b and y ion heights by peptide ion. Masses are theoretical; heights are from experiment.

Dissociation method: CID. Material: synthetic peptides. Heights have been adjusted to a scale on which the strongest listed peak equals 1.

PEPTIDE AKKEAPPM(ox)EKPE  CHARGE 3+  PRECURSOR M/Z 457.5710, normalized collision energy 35
-----
200.139 <0.081> = b2
245.113 <0.129> = y2
264.661 <0.016> = b5 2+
313.187 <0.226> = b6 2+
328.234 <0.032> = b3
361.713 <0.290> = b7 2+
373.208 <0.210> = y3
422.199 <1.000> = y7 2+
435.231 <0.048> = b8 2+
457.718 <0.032> = y8 2+
499.752 <0.032> = b9 2+
502.251 <0.097> = y4
528.314 <0.323> = b5
563.800 <0.081> = b10 2+
586.287 <0.677> = y10 2+
612.326 <0.032> = b11 2+
625.367 <0.048> = b6
649.286 <0.242> = y5
746.339 <0.371> = y6
1043.471 <0.032> = y9
-----

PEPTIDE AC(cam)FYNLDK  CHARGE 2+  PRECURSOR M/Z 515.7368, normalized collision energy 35
-----
232.075 <0.280> = b2
262.140 <0.050> = y2
375.224 <0.020> = y3
379.143 <0.080> = b3
480.218 <0.210> = y7 2+
489.267 <0.070> = y4
542.207 <0.020> = b4
652.330 <0.300> = y5
656.250 <0.010> = b5
769.334 <0.030> = b6
799.398 <1.000> = y6
884.361 <0.030> = b7
-----

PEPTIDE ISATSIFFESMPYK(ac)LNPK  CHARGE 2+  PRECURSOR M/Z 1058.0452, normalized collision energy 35
-----
358.208 <0.040> = y3
460.240 <0.030> = b5
471.293 <0.030> = y4
573.324 <0.010> = b6
624.818 <0.070> = y10 2+
641.398 <0.050> = y5
698.352 <0.040> = y11 2+
720.393 <0.040> = b7
804.461 <0.060> = y6
822.903 <0.020> = b14 2+
828.429 <0.080> = y13 2+
871.945 <0.070> = y14 2+
879.445 <0.010> = b15 2+
901.514 <1.000> = y7
922.469 <0.320> = y15 2+
984.992 <0.100> = b17 2+
996.504 <0.170> = b9
1001.503 <0.090> = y17 2+
1032.555 <0.260> = y8
1083.536 <0.020> = b10
1119.587 <0.170> = y9
1214.576 <0.140> = b11
1248.629 <0.300> = y10
1395.698 <0.130> = y11
1542.766 <0.320> = y12
1742.882 <0.010> = y14
1757.882 <0.030> = b15
1871.925 <0.190> = b16
1968.978 <0.010> = b17
-----

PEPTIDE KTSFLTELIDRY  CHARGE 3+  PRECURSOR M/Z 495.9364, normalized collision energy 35
-----
182.081 <0.110> = y1
227.108 <0.010> = y3 2+
283.650 <0.150> = y4 2+
317.182 <0.010> = b3
338.182 <0.050> = y2
339.695 <0.030> = b6 2+
340.192 <0.190> = y5 2+
404.216 <0.070> = b7 2+
404.714 <0.130> = y6 2+
453.209 <0.640> = y3
455.237 <0.090> = y7 2+
460.758 <0.400> = b8 2+
464.250 <0.030> = b4
517.300 <0.220> = b9 2+
566.293 <0.790> = y4
574.814 <0.050> = b10 2+
577.334 <0.100> = b5
585.314 <0.010> = y9 2+
652.864 <1.000> = b11 2+
678.382 <0.070> = b6
679.377 <0.190> = y5
807.425 <0.240> = b7
808.420 <0.150> = y6
920.509 <0.140> = b8
-----

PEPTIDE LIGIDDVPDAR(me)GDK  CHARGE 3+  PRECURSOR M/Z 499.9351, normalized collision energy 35
-----
227.175 <0.080> = b2
280.661 <0.020> = y5 2+
397.281 <0.010> = b4
436.235 <0.030> = y8 2+
489.278 <0.010> = y4
493.749 <0.030> = y9 2+
551.262 <0.060> = y10 2+
607.804 <0.020> = y11 2+
627.335 <0.010> = b6
636.315 <1.000> = y12 2+
692.857 <0.040> = y13 2+
-----

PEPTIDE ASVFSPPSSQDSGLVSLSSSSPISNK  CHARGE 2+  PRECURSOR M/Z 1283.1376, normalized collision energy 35
-----
558.325 <0.040> = y5
645.357 <0.020> = y6
732.389 <0.020> = y7
819.421 <0.040> = y8
906.453 <0.120> = y9
988.473 <0.010> = b10
1019.537 <0.070> = y10
1037.519 <1.000> = y21 2+
1081.035 <0.180> = y22 2+
1103.500 <0.020> = b11
1106.569 <0.230> = y11
1154.569 <0.050> = y23 2+
1205.637 <0.060> = y12
1318.721 <0.010> = y13
1360.638 <0.020> = b14
1375.743 <0.030> = y14
1459.706 <0.070> = b15
1462.775 <0.070> = y15
1546.738 <0.010> = b16
1577.802 <0.030> = y16
1659.822 <0.030> = b17
1705.860 <0.020> = y17
1746.854 <0.010> = b18
1792.892 <0.020> = y18
1976.977 <0.030> = y20
-----